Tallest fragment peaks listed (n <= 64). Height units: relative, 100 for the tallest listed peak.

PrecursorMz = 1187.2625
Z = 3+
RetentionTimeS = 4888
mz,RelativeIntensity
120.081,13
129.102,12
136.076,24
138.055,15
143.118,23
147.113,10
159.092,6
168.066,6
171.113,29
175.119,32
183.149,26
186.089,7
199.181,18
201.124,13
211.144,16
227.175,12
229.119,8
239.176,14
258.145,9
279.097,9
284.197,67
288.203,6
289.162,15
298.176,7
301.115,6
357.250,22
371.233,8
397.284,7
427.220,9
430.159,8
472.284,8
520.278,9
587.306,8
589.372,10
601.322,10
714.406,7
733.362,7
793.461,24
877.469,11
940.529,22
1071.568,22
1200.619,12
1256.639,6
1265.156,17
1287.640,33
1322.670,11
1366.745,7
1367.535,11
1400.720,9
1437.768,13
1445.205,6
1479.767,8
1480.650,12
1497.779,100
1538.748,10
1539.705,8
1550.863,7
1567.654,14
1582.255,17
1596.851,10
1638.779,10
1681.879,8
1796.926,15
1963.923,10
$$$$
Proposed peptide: GIIISSTEDDNFTRVDAEVPLSEMFGFSTILR [almost certain, 99%]
Calculated mass: 3558.7552 Da | Precursor error: +2.9 ppm | Bonds covered: 18 of 31 | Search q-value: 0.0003 | Source protein: Elongation factor G 2 (fusA2, Q73NV3) | Position in protein: 624-655 | Protein's organism: Treponema denticola
Fragment annotation: y(1) = 175.119, y(2) = 288.203, y(5) = 589.372, y(7) = 793.461, y(8) = 940.529, y(9) = 1071.568, y(10) = 1200.619, y(11) = 1287.640, y(12) = 1400.720, y(13) = 1497.779, y(14) = 1596.851, y(16) = 1796.926, y(22)^2 = 1265.156, y(23)^2 = 1322.670, y(27)^2 = 1538.748, y(28)^2 = 1582.255, y(29)^2 = 1638.779, b(2) = 171.113, b(3) = 284.197, b(4) = 397.284, b(18) = 1963.923, y(13)-H2O = 1479.767, y(22)-NH3^2 = 1256.639, a(2) = 143.118, int. PL-CO = 183.149, int. II-CO = 199.181, int. IS = 201.124, int. PL = 211.144, int. II = 227.175, int. EV = 229.119, int. PLS = 298.176, int. PLSE = 427.220, imm F = 120.081
Looks chimeric with: YDGQEVMLALNYVYIEDPLK/2 at m/z 1187.09, with y(1) = 147.113, b(2) = 279.097, y(3) = 357.250, y(5) = 601.322, y(6) = 714.406, y(7) = 877.469, y(12) = 1437.768

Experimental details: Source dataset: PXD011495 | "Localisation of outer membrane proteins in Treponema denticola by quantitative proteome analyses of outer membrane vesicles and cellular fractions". Sample: Treponema denticola ATCC 35405. Sample conditions: strain: ATCC 35405. Proteins were subjected to digestion with trypsin. Measured on Q Exactive (HCD).